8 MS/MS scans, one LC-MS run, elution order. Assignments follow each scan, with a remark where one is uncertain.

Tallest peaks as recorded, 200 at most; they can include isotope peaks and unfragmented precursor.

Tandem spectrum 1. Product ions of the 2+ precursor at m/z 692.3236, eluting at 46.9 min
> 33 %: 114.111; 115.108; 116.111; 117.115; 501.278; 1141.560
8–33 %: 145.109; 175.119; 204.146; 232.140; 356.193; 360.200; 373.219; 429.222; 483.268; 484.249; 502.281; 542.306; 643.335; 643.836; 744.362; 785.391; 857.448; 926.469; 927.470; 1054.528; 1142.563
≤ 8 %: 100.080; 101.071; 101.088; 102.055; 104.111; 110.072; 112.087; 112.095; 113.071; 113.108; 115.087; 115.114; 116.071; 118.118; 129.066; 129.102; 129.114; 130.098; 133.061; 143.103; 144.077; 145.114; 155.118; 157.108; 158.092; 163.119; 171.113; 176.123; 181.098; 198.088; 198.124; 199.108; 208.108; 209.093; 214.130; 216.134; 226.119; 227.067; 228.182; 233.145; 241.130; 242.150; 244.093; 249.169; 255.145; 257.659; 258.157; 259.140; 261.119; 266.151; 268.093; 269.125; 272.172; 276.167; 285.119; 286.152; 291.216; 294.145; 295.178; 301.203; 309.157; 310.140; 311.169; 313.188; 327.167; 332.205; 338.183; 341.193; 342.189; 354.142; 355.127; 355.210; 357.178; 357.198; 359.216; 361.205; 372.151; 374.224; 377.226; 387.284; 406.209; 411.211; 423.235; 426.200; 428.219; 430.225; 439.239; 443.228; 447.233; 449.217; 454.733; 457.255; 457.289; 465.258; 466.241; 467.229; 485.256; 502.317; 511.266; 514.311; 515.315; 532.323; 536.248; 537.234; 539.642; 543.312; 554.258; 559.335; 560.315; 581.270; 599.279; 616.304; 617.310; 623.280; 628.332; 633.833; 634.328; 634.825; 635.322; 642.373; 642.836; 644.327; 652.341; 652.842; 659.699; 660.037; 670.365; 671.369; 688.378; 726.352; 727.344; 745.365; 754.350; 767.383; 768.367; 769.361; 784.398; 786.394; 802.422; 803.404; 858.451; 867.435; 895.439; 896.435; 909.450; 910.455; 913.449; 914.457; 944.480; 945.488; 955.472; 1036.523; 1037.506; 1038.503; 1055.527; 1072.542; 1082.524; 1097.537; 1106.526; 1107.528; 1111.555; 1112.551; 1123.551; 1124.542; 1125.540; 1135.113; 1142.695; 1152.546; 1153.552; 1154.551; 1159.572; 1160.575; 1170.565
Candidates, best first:
  [iTRAQ4plex]-SQS[Phospho]LQDQPTR: almost certain, 98%
Peak assignments: [(101.071, "immonium Q"), (112.087, "immonium R-NH3"), (114.111, "reporter ion"), (115.108, "reporter ion"), (115.114, "reporter ion"), (116.111, "reporter ion"), (117.115, "reporter ion"), (118.118, "reporter ion M+1"), (129.114, "immonium R"), (145.109, "intact tag"), (157.108, "y1-H2O"), (158.092, "y1-NH3"), (171.113, "internal PT-CO"), (175.119, "y1"), (176.123, "y1 M+1"), (181.098, "internal PT-H2O"), (198.124, "internal QP-CO"), (199.108, "internal PT"), (204.146, "a1"), (226.119, "internal QP"), (232.140, "b1"), (233.145, "b1 M+1"), (242.150, "internal LQ"), (244.093, "internal QD"), (258.157, "y2-H2O"), (259.140, "y2-NH3"), (276.167, "y2"), (309.157, "internal QPT-H2O"), (327.167, "internal QPT"), (332.205, "a2"), (342.189, "b2-H2O"), (355.210, "y3-H2O"), (356.193, "y3-NH3"), (357.178, "internal LQD"), (357.198, "y3-NH3 M+1"), (360.200, "b2"), (361.205, "b2 M+1"), (372.151, "internal QDQ"), (373.219, "y3"), (374.224, "y3 M+1"), (483.268, "y4-H2O"), (484.249, "y4-NH3"), (485.256, "y4-NH3 M+1"), (501.278, "y4"), (502.281, "y4 M+1"), (542.306, "b4-H3PO4"), (543.312, "b4-H3PO4 M+1"), (599.279, "y5-NH3"), (616.304, "y5"), (617.310, "y5 M+1"), (643.335, "parent-H3PO4^2+"), (643.836, "parent-H3PO4^2+ M+1"), (670.365, "b5-H3PO4"), (671.369, "b5-H3PO4 M+1"), (726.352, "y6-H2O"), (727.344, "y6-NH3"), (744.362, "y6"), (745.365, "y6 M+1"), (785.391, "b6-H3PO4"), (786.394, "b6-H3PO4 M+1"), (857.448, "y7"), (858.451, "y7 M+1"), (913.449, "b7-H3PO4"), (914.457, "b7-H3PO4 M+1"), (926.469, "y8-H3PO4"), (927.470, "y8-H3PO4 M+1"), (1054.528, "y9-H3PO4"), (1055.527, "y9-H3PO4 M+1"), (1111.555, "b9-H3PO4"), (1112.551, "b9-H3PO4 M+1")]

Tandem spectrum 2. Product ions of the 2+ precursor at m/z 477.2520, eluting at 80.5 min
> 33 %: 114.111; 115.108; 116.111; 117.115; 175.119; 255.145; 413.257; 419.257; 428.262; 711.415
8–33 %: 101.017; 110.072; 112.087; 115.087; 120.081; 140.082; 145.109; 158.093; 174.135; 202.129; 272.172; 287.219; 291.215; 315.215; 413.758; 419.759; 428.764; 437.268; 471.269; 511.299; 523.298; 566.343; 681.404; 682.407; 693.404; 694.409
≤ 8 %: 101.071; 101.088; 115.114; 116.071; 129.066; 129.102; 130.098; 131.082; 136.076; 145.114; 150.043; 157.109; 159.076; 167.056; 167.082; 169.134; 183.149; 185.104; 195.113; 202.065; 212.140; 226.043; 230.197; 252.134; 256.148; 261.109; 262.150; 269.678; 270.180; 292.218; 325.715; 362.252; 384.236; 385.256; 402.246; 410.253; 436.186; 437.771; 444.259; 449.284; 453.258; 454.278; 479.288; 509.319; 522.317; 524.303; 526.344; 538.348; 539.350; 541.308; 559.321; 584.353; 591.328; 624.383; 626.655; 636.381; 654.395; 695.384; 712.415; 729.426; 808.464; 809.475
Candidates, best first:
  [iTRAQ4plex]-GISS[Phospho]LPR: almost certain, 98%
Peak assignments: [(112.087, "immonium R-NH3"), (114.111, "reporter ion"), (115.108, "reporter ion"), (115.114, "reporter ion"), (116.111, "reporter ion"), (117.115, "reporter ion"), (145.109, "intact tag"), (157.109, "y1-H2O"), (158.093, "y1-NH3"), (174.135, "a1"), (175.119, "y1"), (202.129, "b1"), (255.145, "y2-NH3"), (256.148, "y2-NH3 M+1"), (272.172, "y2"), (287.219, "a2"), (315.215, "b2"), (384.236, "b3-H2O"), (385.256, "y3"), (402.246, "b3"), (428.262, "parent-H3PO4^2+"), (428.764, "parent-H3PO4^2+ M+1"), (454.278, "y4-H3PO4"), (471.269, "b4-H3PO4"), (541.308, "y5-H3PO4"), (584.353, "b5-H3PO4"), (654.395, "y6-H3PO4"), (681.404, "b6-H3PO4"), (682.407, "b6-H3PO4 M+1")]

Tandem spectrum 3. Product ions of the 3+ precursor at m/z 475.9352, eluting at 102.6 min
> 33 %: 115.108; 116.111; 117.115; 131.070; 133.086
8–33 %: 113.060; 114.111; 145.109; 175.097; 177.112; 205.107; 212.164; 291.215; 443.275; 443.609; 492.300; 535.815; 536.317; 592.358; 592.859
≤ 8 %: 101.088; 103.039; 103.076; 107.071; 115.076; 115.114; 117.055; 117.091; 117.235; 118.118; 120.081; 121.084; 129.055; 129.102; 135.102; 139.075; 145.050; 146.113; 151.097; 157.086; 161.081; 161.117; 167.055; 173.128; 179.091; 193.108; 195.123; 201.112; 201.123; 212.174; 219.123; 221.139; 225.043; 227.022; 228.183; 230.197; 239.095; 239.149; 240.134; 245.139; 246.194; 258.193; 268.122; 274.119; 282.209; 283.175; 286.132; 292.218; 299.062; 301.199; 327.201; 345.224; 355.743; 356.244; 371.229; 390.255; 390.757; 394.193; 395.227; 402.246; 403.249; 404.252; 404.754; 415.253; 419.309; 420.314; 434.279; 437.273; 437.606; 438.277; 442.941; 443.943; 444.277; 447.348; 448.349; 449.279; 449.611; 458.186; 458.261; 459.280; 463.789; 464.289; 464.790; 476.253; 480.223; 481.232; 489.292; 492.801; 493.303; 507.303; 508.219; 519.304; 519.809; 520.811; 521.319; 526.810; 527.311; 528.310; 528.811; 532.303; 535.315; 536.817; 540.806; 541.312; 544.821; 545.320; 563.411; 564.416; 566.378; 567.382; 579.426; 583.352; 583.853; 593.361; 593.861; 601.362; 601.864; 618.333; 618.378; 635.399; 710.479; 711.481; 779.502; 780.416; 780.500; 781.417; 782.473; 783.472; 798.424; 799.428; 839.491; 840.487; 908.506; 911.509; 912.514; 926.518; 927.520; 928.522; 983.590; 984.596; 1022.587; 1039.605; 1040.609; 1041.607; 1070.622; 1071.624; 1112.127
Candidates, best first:
  [iTRAQ4plex]-LSGFS[Phospho]FK[iTRAQ4plex]K[iTRAQ4plex]: almost certain, 99%
Peak assignments: [(114.111, "reporter ion"), (115.108, "reporter ion"), (115.114, "reporter ion"), (116.111, "reporter ion"), (117.115, "reporter ion"), (118.118, "reporter ion M+1"), (120.081, "immonium F"), (121.084, "immonium F M+1"), (145.109, "intact tag"), (146.113, "intact tag M+1"), (230.197, "a1"), (258.193, "b1"), (282.209, "y2^2+"), (291.215, "y1"), (292.218, "y1 M+1"), (345.224, "b2"), (355.743, "y3^2+"), (356.244, "y3^2+ M+1"), (390.255, "y4-H3PO4^2+"), (390.757, "y4-H3PO4^2+ M+1"), (402.246, "b3"), (403.249, "b3 M+1"), (443.275, "parent-H3PO4^3+"), (443.609, "parent-H3PO4^3+ M+1"), (443.943, "parent-H3PO4^3+ M+2"), (444.277, "parent-H3PO4^3+ M+3"), (463.789, "y5-H3PO4^2+"), (464.289, "y5-H3PO4^2+ M+1"), (464.790, "y5-H3PO4^2+ M+2"), (492.300, "y6-H3PO4^2+"), (492.801, "y6-H3PO4^2+ M+1"), (493.303, "y6-H3PO4^2+ M+2"), (519.304, "b7-H3PO4^2+"), (519.809, "b7-H3PO4^2+ M+1"), (535.815, "y7-H3PO4^2+"), (536.317, "y7-H3PO4^2+ M+1"), (536.817, "y7-H3PO4^2+ M+2"), (563.411, "y2"), (564.416, "y2 M+1"), (618.333, "b5-H3PO4"), (710.479, "y3"), (711.481, "y3 M+1"), (779.502, "y4-H3PO4"), (780.500, "y4-H3PO4 M+1"), (983.590, "y6-H3PO4"), (984.596, "y6-H3PO4 M+1"), (1070.622, "y7-H3PO4"), (1071.624, "y7-H3PO4 M+1")]

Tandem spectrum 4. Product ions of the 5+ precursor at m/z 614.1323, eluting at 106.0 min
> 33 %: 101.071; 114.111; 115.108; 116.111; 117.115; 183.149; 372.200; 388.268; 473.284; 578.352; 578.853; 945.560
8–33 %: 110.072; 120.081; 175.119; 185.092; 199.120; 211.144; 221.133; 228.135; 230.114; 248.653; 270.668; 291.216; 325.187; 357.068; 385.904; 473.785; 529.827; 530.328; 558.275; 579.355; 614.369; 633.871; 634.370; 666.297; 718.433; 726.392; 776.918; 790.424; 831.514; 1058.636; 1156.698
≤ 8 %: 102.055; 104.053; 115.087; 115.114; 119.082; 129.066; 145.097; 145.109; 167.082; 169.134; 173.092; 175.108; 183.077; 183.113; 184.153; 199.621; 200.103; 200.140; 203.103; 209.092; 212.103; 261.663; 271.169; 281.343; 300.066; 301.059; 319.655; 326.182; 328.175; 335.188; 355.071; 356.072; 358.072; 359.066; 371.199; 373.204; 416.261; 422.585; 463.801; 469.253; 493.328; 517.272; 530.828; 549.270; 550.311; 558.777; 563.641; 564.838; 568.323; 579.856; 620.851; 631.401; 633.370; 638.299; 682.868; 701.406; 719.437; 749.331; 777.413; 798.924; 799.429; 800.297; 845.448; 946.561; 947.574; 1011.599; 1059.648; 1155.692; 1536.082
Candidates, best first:
  [iTRAQ4plex]-GTS[Phospho]PVTQVK[iTRAQ4plex]DETTAQPLNLSSRPK[iTRAQ4plex]: more likely than not, 80%
  [iTRAQ4plex]-GT[Phospho]SPVTQVK[iTRAQ4plex]DETTAQPLNLSSRPK[iTRAQ4plex]: less likely, 10%
Peak assignments for the leading candidate: [(101.071, "immonium Q"), (102.055, "immonium E"), (114.111, "reporter ion"), (115.108, "reporter ion"), (115.114, "reporter ion"), (116.111, "reporter ion"), (117.115, "reporter ion"), (145.097, "internal TA-CO"), (145.109, "intact tag"), (173.092, "internal TA"), (175.108, "internal TT-CO"), (183.149, "internal PL-CO"), (184.153, "internal PL-CO M+1"), (185.092, "internal TT-H2O"), (200.103, "internal AQ"), (200.140, "internal QV-CO"), (203.103, "internal TT"), (211.144, "internal PL"), (212.103, "internal TQ-H2O"), (228.135, "internal QV"), (230.114, "internal TQ"), (291.216, "y1"), (325.187, "internal PLN"), (372.200, "b3-H3PO4"), (373.204, "b3-H3PO4 M+1"), (385.904, "y9^3+"), (388.268, "y2"), (416.261, "y6^2+"), (469.253, "b4-H3PO4"), (473.284, "y7^2+"), (473.785, "y7^2+ M+1"), (517.272, "internal K[iTRAQ4plex]DE"), (529.827, "y8^2+"), (530.328, "y8^2+ M+1"), (530.828, "y8^2+ M+2"), (568.323, "b5-H3PO4"), (578.352, "y9^2+"), (578.853, "y9^2+ M+1"), (579.355, "y9^2+ M+2"), (579.856, "y9^2+ M+3"), (631.401, "y4"), (633.370, "y10-H2O^2+"), (633.871, "y10-NH3^2+"), (634.370, "y10-NH3^2+ M+1"), (638.299, "a5"), (666.297, "b5"), (701.406, "y5-NH3"), (718.433, "y5"), (719.437, "y5 M+1"), (749.331, "b6-H2O"), (831.514, "y6"), (945.560, "y7"), (946.561, "y7 M+1"), (1058.636, "y8"), (1059.648, "y8 M+1"), (1155.692, "y9")]

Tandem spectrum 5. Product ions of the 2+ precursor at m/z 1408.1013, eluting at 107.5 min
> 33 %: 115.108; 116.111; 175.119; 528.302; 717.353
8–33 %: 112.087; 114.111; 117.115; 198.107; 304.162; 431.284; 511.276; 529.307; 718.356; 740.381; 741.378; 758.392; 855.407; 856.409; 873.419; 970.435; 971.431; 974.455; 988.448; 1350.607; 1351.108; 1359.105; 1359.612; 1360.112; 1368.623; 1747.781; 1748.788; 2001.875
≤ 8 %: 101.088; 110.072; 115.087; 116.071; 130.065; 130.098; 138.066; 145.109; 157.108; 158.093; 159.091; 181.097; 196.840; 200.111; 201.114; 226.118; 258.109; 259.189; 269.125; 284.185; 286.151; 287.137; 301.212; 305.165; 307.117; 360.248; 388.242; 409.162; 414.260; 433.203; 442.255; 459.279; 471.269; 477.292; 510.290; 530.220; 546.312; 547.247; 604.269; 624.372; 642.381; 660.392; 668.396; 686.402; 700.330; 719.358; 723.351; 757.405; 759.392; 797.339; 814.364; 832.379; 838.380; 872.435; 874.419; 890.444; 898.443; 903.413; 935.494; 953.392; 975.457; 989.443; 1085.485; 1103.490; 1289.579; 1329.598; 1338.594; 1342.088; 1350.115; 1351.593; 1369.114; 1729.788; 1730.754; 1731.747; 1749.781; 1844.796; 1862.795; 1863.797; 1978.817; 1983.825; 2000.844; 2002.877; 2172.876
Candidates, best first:
  [iTRAQ4plex]-RSAS[Phospho]PDDDLGSSNWEAADLGNEER: more likely than not, 75%
  [iTRAQ4plex]-RSASPDDDLGS[Phospho]SNWEAADLGNEER: less likely, 15%
  [iTRAQ4plex]-RSASPDDDLGSS[Phospho]NWEAADLGNEER: less likely, 10%
Peak assignments for the leading candidate: [(112.087, "immonium R-NH3"), (114.111, "reporter ion"), (115.108, "reporter ion"), (116.111, "reporter ion"), (117.115, "reporter ion"), (145.109, "intact tag"), (157.108, "y1-H2O"), (158.093, "y1-NH3"), (159.091, "immonium W"), (175.119, "y1"), (258.109, "internal AAD"), (286.151, "y2-H2O"), (287.137, "y2-NH3"), (301.212, "b1"), (304.162, "y2"), (305.165, "y2 M+1"), (360.248, "a2"), (388.242, "b2"), (431.284, "a3"), (433.203, "y3"), (442.255, "b3-NH3"), (459.279, "b3"), (528.302, "b4-H3PO4"), (529.307, "b4-H3PO4 M+1"), (530.220, "y4-NH3"), (547.247, "y4"), (604.269, "y5"), (700.330, "y6-NH3"), (717.353, "y6"), (718.356, "y6 M+1"), (719.358, "y6 M+2"), (740.381, "b6-H3PO4"), (741.378, "b6-H3PO4 M+1"), (814.364, "y7-H2O"), (832.379, "y7"), (855.407, "b7-H3PO4"), (856.409, "b7-H3PO4 M+1"), (903.413, "y8"), (953.392, "b7"), (970.435, "b8-H3PO4"), (971.431, "b8-H3PO4 M+1"), (974.455, "y9"), (975.457, "y9 M+1"), (1085.485, "y10-H2O"), (1103.490, "y10"), (1289.579, "y11"), (1359.105, "parent-H3PO4^2+"), (1359.612, "parent-H3PO4^2+ M+1"), (1360.112, "parent-H3PO4^2+ M+2"), (1729.788, "y16-H2O"), (1730.754, "y16-NH3"), (1731.747, "y16-NH3 M+1"), (1747.781, "y16"), (1748.788, "y16 M+1"), (1749.781, "y16 M+2"), (1844.796, "y17-H2O"), (1983.825, "b17"), (2172.876, "y20-NH3")]

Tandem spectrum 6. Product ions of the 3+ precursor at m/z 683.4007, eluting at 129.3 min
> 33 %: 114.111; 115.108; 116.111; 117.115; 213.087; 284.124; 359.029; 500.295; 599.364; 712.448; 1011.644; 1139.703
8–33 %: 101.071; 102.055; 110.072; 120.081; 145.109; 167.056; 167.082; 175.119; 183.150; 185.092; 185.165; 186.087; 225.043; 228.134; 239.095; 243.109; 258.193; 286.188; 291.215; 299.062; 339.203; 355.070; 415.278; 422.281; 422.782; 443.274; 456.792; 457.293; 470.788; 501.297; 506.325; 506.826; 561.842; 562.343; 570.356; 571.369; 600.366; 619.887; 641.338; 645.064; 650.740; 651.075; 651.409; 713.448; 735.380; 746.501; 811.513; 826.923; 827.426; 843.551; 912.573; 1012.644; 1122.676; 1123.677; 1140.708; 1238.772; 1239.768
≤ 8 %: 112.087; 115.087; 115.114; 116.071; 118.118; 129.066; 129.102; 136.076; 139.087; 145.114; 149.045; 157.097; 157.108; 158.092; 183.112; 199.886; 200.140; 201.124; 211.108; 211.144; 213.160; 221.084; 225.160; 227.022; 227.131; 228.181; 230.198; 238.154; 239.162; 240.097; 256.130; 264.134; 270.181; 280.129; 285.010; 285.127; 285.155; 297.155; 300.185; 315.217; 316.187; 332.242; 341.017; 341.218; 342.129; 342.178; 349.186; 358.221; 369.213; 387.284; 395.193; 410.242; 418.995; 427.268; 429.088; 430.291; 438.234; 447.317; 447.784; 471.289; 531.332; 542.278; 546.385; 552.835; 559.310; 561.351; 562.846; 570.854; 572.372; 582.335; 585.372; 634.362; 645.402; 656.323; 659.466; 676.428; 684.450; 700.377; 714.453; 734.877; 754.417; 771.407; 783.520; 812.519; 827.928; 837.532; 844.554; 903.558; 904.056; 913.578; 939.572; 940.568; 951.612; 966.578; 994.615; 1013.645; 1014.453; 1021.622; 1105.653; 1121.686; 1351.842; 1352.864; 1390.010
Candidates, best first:
  [iTRAQ4plex]-LGQGVLVQVS[Phospho]PSLVK[iTRAQ4plex]R: almost certain, 99%
Peak assignments: [(101.071, "immonium Q"), (112.087, "immonium R-NH3"), (114.111, "reporter ion"), (115.108, "reporter ion"), (115.114, "reporter ion"), (116.111, "reporter ion"), (117.115, "reporter ion"), (118.118, "reporter ion M+1"), (129.102, "internal GV-CO"), (145.109, "intact tag"), (157.097, "internal GV"), (157.108, "y1-H2O"), (158.092, "y1-NH3"), (167.082, "internal PS-H2O"), (175.119, "y1"), (183.112, "internal SL-H2O"), (185.092, "internal PS"), (185.165, "internal VL-CO"), (186.087, "internal GQ"), (200.140, "internal VQ-CO"), (201.124, "internal SL"), (213.160, "internal VL"), (228.134, "internal VQ"), (230.198, "a1"), (243.109, "internal GQG"), (258.193, "b1"), (270.181, "internal GVL"), (285.155, "internal QGV"), (315.217, "b2"), (341.218, "internal LVQ"), (342.178, "internal GQGV"), (415.278, "a3"), (422.281, "y6^2+"), (422.782, "y6^2+ M+1"), (430.291, "y2-NH3"), (443.274, "b3"), (447.317, "y2"), (456.792, "y7-H3PO4^2+"), (457.293, "y7-H3PO4^2+ M+1"), (500.295, "b4"), (501.297, "b4 M+1"), (506.325, "y8-H3PO4^2+"), (506.826, "y8-H3PO4^2+ M+1"), (546.385, "y3"), (570.356, "y9-H3PO4^2+"), (570.854, "y9-H3PO4^2+ M+1"), (571.369, "a5"), (572.372, "a5 M+1"), (582.335, "b5-NH3"), (599.364, "b5"), (600.366, "b5 M+1"), (619.887, "y10-H3PO4^2+"), (650.740, "parent-H3PO4^3+"), (651.075, "parent-H3PO4^3+ M+1"), (651.409, "parent-H3PO4^3+ M+2"), (659.466, "y4"), (676.428, "y11-H3PO4^2+"), (684.450, "a6"), (712.448, "b6"), (713.448, "b6 M+1"), (714.453, "b6 M+2"), (746.501, "y5"), (783.520, "a7"), (811.513, "b7"), (812.519, "b7 M+1"), (843.551, "y6"), (844.554, "y6 M+1"), (912.573, "y7-H3PO4"), (913.578, "y7-H3PO4 M+1"), (939.572, "b8"), (1011.644, "y8-H3PO4"), (1012.644, "y8-H3PO4 M+1"), (1013.645, "y8-H3PO4 M+2"), (1021.622, "b9-NH3"), (1139.703, "y9-H3PO4"), (1140.708, "y9-H3PO4 M+1"), (1238.772, "y10-H3PO4"), (1239.768, "y10-H3PO4 M+1"), (1351.842, "y11-H3PO4")]

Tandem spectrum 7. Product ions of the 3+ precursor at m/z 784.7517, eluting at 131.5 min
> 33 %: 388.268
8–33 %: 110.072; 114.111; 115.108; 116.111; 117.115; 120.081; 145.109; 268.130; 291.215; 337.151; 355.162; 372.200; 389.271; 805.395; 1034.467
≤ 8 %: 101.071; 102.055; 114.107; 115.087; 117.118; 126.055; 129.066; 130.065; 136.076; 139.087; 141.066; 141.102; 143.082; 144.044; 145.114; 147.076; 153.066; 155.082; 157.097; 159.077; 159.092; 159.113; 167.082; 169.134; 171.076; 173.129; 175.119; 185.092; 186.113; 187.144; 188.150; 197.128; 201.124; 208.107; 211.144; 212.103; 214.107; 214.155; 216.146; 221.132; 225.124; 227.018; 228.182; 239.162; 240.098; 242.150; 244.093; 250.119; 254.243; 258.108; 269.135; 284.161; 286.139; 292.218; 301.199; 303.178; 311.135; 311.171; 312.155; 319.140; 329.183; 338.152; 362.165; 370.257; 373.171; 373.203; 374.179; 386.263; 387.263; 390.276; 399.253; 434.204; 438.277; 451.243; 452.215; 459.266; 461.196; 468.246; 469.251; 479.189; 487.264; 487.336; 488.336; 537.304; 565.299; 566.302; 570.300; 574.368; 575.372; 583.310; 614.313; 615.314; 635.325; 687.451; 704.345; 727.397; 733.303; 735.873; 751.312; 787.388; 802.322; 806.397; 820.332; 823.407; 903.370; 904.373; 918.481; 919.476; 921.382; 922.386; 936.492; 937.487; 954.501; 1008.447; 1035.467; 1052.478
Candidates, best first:
  [iTRAQ4plex]-ASS[Phospho]PPSSTIPSTSLQLSVPK[iTRAQ4plex]: highly likely, 90%
  [iTRAQ4plex]-ASSPPS[Phospho]STIPSTSLQLSVPK[iTRAQ4plex]: less likely, 10%
Peak assignments for the leading candidate: [(101.071, "immonium Q"), (114.107, "reporter ion"), (114.111, "reporter ion"), (115.108, "reporter ion"), (116.111, "reporter ion"), (117.115, "reporter ion"), (117.118, "reporter ion"), (145.109, "intact tag"), (157.097, "internal PS-CO"), (167.082, "internal PS-H2O"), (169.134, "internal VP-CO"), (173.129, "internal SL-CO"), (185.092, "internal PS"), (188.150, "a1"), (197.128, "internal VP"), (201.124, "internal SL"), (211.144, "internal IP"), (214.155, "internal LQ-CO"), (216.146, "b1"), (242.150, "internal LQ"), (268.130, "internal PST-H2O"), (269.135, "internal PST-H2O M+1"), (284.161, "internal SVP"), (286.139, "internal PST"), (291.215, "y1"), (292.218, "y1 M+1"), (303.178, "b2"), (311.171, "internal SLQ-H2O"), (329.183, "internal SLQ"), (370.257, "y2-H2O"), (372.200, "b3-H3PO4"), (373.171, "internal PSST"), (373.203, "b3-H3PO4 M+1"), (388.268, "y2"), (389.271, "y2 M+1"), (390.276, "y2 M+2"), (399.253, "y6-H2O^2+"), (469.251, "b4-H3PO4"), (487.336, "y3"), (488.336, "y3 M+1"), (574.368, "y4"), (575.372, "y4 M+1"), (583.310, "internal PPSSTI"), (614.313, "internal PSTSLQ"), (615.314, "internal PSTSLQ M+1"), (687.451, "y5"), (733.303, "b6-H2O"), (751.312, "b6"), (820.332, "b7-H2O"), (921.382, "b8-H2O"), (922.386, "b8-H2O M+1"), (954.501, "b9-H3PO4"), (1034.467, "b9-H2O"), (1035.467, "b9-H2O M+1"), (1052.478, "b9")]

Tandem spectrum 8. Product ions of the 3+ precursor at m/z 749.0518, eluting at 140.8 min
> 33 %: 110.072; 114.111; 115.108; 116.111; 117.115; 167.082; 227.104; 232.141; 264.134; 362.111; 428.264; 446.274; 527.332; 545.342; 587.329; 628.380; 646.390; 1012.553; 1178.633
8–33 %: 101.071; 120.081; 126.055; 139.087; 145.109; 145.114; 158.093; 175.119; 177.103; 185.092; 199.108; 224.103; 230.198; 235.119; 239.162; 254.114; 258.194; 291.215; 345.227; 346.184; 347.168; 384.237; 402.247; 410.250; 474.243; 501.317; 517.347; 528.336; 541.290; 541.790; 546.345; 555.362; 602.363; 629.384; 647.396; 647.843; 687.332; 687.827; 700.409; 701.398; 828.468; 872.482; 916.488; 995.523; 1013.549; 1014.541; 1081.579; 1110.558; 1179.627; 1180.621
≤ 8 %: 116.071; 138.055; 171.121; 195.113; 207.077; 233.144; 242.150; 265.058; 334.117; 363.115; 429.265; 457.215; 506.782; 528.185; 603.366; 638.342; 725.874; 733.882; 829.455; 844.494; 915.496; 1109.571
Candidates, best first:
  [iTRAQ4plex]-LSTVTPEPPS[Phospho]PSQLLQNGR: almost certain, 99%
Peak assignments: [(101.071, "immonium Q"), (114.111, "reporter ion"), (115.108, "reporter ion"), (116.111, "reporter ion"), (117.115, "reporter ion"), (145.109, "intact tag"), (158.093, "y1-NH3"), (167.082, "internal PS-H2O"), (175.119, "y1"), (185.092, "internal PS"), (195.113, "internal PP"), (199.108, "internal TP"), (227.104, "internal PE"), (230.198, "a1"), (232.141, "y2"), (233.144, "y2 M+1"), (242.150, "internal QL"), (258.194, "b1"), (265.058, "internal PS[Phospho]"), (345.227, "b2"), (346.184, "y3"), (362.111, "internal PPS[Phospho]"), (363.115, "internal PPS[Phospho] M+1"), (428.264, "b3-H2O"), (429.265, "b3-H2O M+1"), (446.274, "b3"), (457.215, "y4-NH3"), (474.243, "y4"), (506.782, "y9^2+"), (517.347, "a4"), (527.332, "b4-H2O"), (528.336, "b4-H2O M+1"), (541.290, "y10-H3PO4^2+"), (541.790, "y10-H3PO4^2+ M+1"), (545.342, "b4"), (546.345, "b4 M+1"), (587.329, "y5"), (628.380, "b5-H2O"), (629.384, "b5-H2O M+1"), (638.342, "y12-H3PO4^2+"), (646.390, "b5"), (647.396, "b5 M+1"), (687.332, "y12^2+"), (700.409, "y6"), (828.468, "y7"), (844.494, "a7"), (872.482, "b7"), (915.496, "y8"), (995.523, "y9-NH3"), (1012.553, "y9"), (1013.549, "y9 M+1"), (1081.579, "y10-H3PO4"), (1178.633, "y11-H3PO4"), (1179.627, "y11-H3PO4 M+1"), (1180.621, "y11-H3PO4 M+2")]

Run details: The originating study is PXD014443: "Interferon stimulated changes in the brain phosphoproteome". The sample originates from Mus musculus. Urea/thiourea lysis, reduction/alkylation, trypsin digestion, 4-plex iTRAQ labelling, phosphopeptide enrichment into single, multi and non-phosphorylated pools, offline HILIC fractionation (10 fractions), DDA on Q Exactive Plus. Experimental condition: material: primary astrocytes; extract: singly phosphorylated peptides; fraction: 2. Digestion: trypsin.